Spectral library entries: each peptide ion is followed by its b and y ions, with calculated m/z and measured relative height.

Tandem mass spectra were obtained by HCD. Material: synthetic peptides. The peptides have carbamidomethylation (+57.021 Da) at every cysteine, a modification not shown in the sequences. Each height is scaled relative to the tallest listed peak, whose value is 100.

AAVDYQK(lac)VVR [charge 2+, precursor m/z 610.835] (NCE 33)
143.0815 19.0% (b2) / 175.1190 15.0% (y1) / 242.1499 6.0% (b3) / 274.1874 10.3% (y2) / 351.2189 1.7% (y5^2+) / 357.1768 6.2% (b4) / 373.2558 10.8% (y3) / 432.7505 5.8% (y6^2+) / 490.2640 0.5% (y7^2+) / 520.2402 1.3% (b5)
539.7982 1.9% (y8^2+) / 573.3719 23.3% (y4) / 648.2988 0.6% (b6) / 701.4304 31.4% (y5) / 848.4149 0.8% (b7) / 864.4938 48.1% (y6) / 947.4833 0.2% (b8) / 979.5207 100.0% (y7) / 1078.5891 24.3% (y8) / 1149.6262 1.9% (y9)

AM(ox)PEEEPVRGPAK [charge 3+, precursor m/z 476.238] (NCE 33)
147.1128 32.1% (y1) / 218.1499 4.0% (y2) / 219.0798 32.5% (b2) / 362.7269 17.4% (y7^2+) / 372.2242 9.5% (y4) / 427.2481 5.3% (y8^2+) / 491.7694 12.0% (y9^2+) / 528.3253 11.0% (y5) / 556.2908 11.7% (y10^2+) / 604.8171 100.0% (y11^2+)
724.4464 83.0% (y7) / 853.4890 29.7% (y8) / 982.5316 73.2% (y9) / 1111.5742 40.9% (y10)

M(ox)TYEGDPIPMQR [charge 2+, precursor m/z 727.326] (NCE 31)
175.1190 30.8% (y1) / 249.0903 46.7% (b2) / 303.1775 5.9% (y2) / 412.1537 15.6% (b3) / 434.2180 3.2% (y3) / 457.2317 0.4% (y8^2+) / 531.2708 91.1% (y4) / 541.1963 5.2% (b4) / 598.2177 0.7% (b5) / 644.3549 2.3% (y5)
713.2447 4.8% (b6) / 741.4076 100.0% (y6) / 810.2974 0.3% (b7) / 856.4346 7.0% (y7) / 913.4560 23.0% (y8) / 923.3815 2.3% (b8) / 1042.4987 27.3% (y9) / 1205.5619 14.6% (y10) / 1306.6096 3.7% (y11)

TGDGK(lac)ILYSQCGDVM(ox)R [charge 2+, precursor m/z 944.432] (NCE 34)
175.1190 68.3% (y1) / 274.1034 35.4% (b3) / 331.1248 28.0% (b4) / 421.2228 46.6% (y3) / 531.2409 100.0% (b5) / 757.4091 33.0% (b7)